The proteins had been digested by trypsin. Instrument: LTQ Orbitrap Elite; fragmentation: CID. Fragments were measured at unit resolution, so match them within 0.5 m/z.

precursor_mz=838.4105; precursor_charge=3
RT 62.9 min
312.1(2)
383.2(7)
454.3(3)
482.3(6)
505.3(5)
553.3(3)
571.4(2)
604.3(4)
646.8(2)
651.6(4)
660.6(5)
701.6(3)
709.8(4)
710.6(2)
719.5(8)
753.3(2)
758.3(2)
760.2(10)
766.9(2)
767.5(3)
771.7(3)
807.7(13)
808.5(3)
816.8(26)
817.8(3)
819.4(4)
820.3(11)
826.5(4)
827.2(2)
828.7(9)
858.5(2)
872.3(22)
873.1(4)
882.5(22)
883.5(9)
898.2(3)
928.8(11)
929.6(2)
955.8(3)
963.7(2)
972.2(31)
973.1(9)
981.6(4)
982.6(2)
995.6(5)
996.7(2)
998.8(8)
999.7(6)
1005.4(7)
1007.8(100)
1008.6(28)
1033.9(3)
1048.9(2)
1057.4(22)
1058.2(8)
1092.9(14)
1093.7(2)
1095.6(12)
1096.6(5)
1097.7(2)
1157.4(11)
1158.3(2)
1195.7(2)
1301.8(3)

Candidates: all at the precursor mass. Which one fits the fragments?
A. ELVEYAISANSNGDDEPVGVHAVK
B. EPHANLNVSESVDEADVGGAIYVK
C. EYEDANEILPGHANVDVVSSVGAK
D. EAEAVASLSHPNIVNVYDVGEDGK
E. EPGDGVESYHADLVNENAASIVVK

Select D (EAEAVASLSHPNIVNVYDVGEDGK).

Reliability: almost certain
Explained peaks: 312.1 b3-H2O; 383.2 b4-H2O; 505.3 y5; 553.3 b6-H2O; 571.4 b6; 604.3 y6; 660.6 b13++; 719.5 y7; 760.2 y14++; 807.7 b16-H2O++; 816.8 b16++; 828.7 y15++; 858.5 b9; 872.3 y16++; 882.5 y8; 883.5 y8 isotope; 898.2 b17++; 928.8 y17++; 955.8 b18++; 972.2 y18++; 981.6 y9; 982.6 y9 isotope; 995.6 b10; 996.7 b10 isotope; 998.8 y19-H2O++; 1005.4 b19++; 1007.8 y19++; 1033.9 b20++; 1057.4 y20++; 1092.9 y21++; 1095.6 y10; 1096.6 y10 isotope; 1157.4 y22++